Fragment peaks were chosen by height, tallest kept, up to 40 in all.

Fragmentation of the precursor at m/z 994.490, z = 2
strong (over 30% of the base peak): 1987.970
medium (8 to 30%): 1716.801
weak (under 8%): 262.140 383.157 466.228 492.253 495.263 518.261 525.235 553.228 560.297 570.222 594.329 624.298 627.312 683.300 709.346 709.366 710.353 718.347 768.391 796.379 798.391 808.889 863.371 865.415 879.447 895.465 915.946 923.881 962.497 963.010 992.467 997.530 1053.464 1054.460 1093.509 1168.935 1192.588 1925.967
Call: TGITYM[Oxidation]LVTPADDKGFDK (prob. 0.99)
Modified residues: oxidation on M6
Elemental formula: C88H138N20O30S
Calculated mass: 1986.9608 Da
Intensity explained: 77%
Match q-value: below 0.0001
Protein match: DEAD-box ATP-dependent RNA helicase RhpA (rhlB, A0A0H3C8I9)
Residues: 343-360
Organism: Caulobacter vibrioides
Measured neutral mass: 1986.965 Da
Order taken from the database: T1-I3, T4-M6, P10-D12, G15-F16, D17-K18
Fragment assignments:
y2	262.140
y4	466.228
y5	594.329
y6	709.346
y9	992.467
y10	1093.509
y11	1192.588
y15	1716.801
b6	683.300
b7	796.379
b8	895.465
y13-NH3^2	718.347
b5-H2O	518.261
a7	768.391
parent	1987.970
int ITYM[Oxidation]	525.235

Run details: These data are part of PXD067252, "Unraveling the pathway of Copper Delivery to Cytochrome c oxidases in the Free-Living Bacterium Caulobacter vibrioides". The analysed material came from Caulobacter vibrioides NA1000. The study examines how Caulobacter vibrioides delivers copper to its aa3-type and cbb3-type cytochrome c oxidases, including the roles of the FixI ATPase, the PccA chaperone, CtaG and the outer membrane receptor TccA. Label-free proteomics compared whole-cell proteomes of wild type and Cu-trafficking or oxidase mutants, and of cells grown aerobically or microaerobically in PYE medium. The digestion used trypsin. These spectra were measured on timsTOF Pro.